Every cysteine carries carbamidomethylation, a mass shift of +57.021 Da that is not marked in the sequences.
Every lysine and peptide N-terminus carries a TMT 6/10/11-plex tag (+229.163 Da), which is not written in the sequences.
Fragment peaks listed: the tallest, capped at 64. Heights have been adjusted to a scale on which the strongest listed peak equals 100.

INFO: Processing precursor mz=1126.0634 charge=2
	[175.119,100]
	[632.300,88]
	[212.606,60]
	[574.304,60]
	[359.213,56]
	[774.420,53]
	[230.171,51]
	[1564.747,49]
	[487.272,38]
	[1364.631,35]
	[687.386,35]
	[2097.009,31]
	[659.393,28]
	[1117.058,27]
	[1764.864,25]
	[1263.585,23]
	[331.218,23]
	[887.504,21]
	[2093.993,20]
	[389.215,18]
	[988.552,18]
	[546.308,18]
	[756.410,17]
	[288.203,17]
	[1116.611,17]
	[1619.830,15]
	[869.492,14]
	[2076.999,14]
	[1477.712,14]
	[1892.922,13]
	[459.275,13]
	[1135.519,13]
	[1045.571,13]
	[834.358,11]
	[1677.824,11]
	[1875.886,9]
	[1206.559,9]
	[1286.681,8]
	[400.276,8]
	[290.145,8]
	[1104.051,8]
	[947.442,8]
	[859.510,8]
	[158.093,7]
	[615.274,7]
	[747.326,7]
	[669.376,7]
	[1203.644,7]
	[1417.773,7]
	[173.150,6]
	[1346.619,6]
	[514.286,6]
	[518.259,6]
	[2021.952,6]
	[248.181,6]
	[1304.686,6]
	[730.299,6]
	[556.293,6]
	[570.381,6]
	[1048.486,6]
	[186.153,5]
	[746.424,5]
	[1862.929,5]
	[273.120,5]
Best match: EQSISITGASTLSDNEVDR, confident
Mods: only the fixed ones | Molecular formula: C89[13C]4H156N25[15N]O38 | Precursor error: -2.5 ppm | Backbone bonds with an ion: 18 of 18 | Observed mass: 2250.112 Da | Stretches of unproven order: none
Labelled peaks:
158.093  y(1)-NH3
175.119  y(1)
230.171  cleaved tag
273.120  y(2)-NH3
290.145  y(2)
331.218  a(1)
359.213  b(1)
389.215  y(3)
459.275  a(2)
487.272  b(2)
518.259  y(4)
546.308  a(3)
556.293  b(3)-H2O
574.304  b(3)
615.274  y(5)-NH3
632.300  y(5)
659.393  a(4)
669.376  b(4)-H2O
687.386  b(4)
730.299  y(6)-NH3
746.424  a(5)
747.326  y(6)
756.410  b(5)-H2O
774.420  b(5)
834.358  y(7)
859.510  a(6)
869.492  b(6)-H2O
887.504  b(6)
947.442  y(8)
988.552  b(7)
1045.571  b(8)
1048.486  y(9)
1116.611  b(9)
1117.058  parent-H2O²⁺
1135.519  y(10)
1203.644  b(10)
1206.559  y(11)
1263.585  y(12)
1286.681  b(11)-H2O
1304.686  b(11)
1346.619  y(13)-H2O
1364.631  y(13)
1417.773  b(12)
1477.712  y(14)
1564.747  y(15)
1619.830  b(14)
1677.824  y(16)
1764.864  y(17)
1862.929  b(16)
1875.886  y(18)-NH3
1892.922  y(18)
2076.999  b(18)

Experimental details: The sample originates from Synechococcus elongatus PCC 7942 = FACHB-805. The sample: strain: PCC 7942; method: TMT labelling, nanoLC-MS/MS Q Exactive HF-X, HCD DDA; mixed conditions: uninduced, 2 h induced, 4 h induced degron system (3 replicates each). Digestion protease: trypsin.